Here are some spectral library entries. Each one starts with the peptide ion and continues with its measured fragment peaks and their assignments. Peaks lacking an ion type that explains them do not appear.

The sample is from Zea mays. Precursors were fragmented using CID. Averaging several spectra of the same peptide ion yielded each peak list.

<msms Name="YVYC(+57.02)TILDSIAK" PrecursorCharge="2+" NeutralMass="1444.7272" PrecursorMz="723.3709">
<peak_list>
<pt mz="235.1393" i="39" label="a2"/>
<pt mz="263.1345" i="27" label="b2"/>
<pt mz="324.0955" i="13" label="int. YC(+57.02)"/>
<pt mz="418.2593" i="13" label="y4"/>
<pt mz="426.1957" i="15" label="b3"/>
<pt mz="533.2854" i="21" label="y5"/>
<pt mz="538.2258" i="5" label="int. YC(+57.02)TI"/>
<pt mz="583.2899" i="11" label="y10-H2O++"/>
<pt mz="586.2254" i="8" label="b4"/>
<pt mz="592.2962" i="42" label="y10++"/>
<pt mz="646.3680" i="54" label="y6"/>
<pt mz="714.3515" i="7" label="parent-H2O++"/>
<pt mz="759.4498" i="52" label="y7"/>
<pt mz="860.4965" i="100" label="y8"/>
<pt mz="1020.5265" i="66" label="y9"/>
<pt mz="1183.5876" i="80" label="y10"/>
<pt mz="1282.6586" i="7" label="y11"/>
</peak_list>
</msms>
Probability: 0.99